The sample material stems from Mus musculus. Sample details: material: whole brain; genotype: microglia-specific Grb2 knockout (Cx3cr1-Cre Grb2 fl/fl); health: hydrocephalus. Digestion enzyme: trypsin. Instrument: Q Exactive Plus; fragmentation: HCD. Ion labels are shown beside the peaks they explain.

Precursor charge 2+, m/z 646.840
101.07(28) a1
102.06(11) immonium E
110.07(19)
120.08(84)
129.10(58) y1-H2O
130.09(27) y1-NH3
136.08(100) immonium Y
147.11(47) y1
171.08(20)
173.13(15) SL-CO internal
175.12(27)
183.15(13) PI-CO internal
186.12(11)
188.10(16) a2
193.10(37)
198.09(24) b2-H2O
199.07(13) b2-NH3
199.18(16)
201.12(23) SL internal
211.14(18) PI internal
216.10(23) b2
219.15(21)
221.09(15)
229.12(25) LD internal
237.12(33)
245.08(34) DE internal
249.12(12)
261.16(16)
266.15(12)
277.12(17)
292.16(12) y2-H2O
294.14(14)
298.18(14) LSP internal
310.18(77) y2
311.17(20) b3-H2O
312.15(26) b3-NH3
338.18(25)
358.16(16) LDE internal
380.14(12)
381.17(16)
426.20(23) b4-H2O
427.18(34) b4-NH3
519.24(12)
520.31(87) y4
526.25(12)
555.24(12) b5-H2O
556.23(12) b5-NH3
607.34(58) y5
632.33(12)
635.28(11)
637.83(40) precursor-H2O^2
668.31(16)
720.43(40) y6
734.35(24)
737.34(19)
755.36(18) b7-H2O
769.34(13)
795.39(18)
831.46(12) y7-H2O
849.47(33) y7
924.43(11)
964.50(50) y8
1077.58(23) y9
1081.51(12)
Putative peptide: QSLDELSPIYK
Confidence: 99%
Other contenders: nothing close
Modified residues: none
Theoretical neutral mass: 1291.6660 Da
Matched intensity: 66%
Bonds covered: 8 of 10
Source protein: GTP-binding protein Di-Ras1 (Diras1, Q91Z61)
Residues: 92-102
Organism: Mus musculus
Observed mass: 1291.665 Da